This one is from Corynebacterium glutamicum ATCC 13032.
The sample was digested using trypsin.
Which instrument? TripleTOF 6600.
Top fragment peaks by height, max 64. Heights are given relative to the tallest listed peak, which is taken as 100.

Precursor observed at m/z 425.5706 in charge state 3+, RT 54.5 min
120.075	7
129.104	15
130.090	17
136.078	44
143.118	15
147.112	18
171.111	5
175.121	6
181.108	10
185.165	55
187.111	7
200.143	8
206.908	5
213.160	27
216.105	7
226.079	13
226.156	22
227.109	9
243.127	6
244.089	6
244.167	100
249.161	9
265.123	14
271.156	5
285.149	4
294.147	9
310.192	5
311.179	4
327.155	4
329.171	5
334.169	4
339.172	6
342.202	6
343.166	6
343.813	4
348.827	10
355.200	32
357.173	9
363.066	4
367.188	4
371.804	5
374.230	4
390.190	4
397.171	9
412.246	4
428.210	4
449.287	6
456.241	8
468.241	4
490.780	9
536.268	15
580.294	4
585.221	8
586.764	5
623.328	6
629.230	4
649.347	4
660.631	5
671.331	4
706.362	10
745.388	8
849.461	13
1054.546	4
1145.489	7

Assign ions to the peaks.
136.078 → imm Y
143.118 → IG-28 internal
147.112 → y1
171.111 → IG internal
185.165 → a2
187.111 → y3^2+
213.160 → b2
226.156 → y2-18
244.167 → y2
342.202 → b3
355.200 → y3-18
456.241 → b4
536.268 → y4
649.347 → y5

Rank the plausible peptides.
VIENIGIYEPK
Confidence: 99%

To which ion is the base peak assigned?
m/z 244.167 is labelled y2, which refers to the last 2 residues (PK), charge 1+.

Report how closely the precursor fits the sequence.
The m/z calculates to 425.5712, so the error is -1.4 ppm.

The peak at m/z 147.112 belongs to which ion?
m/z 147.112 is labelled y1, which refers to the last residue (K), charge 1+.

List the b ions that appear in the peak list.
b2, b3 and b4.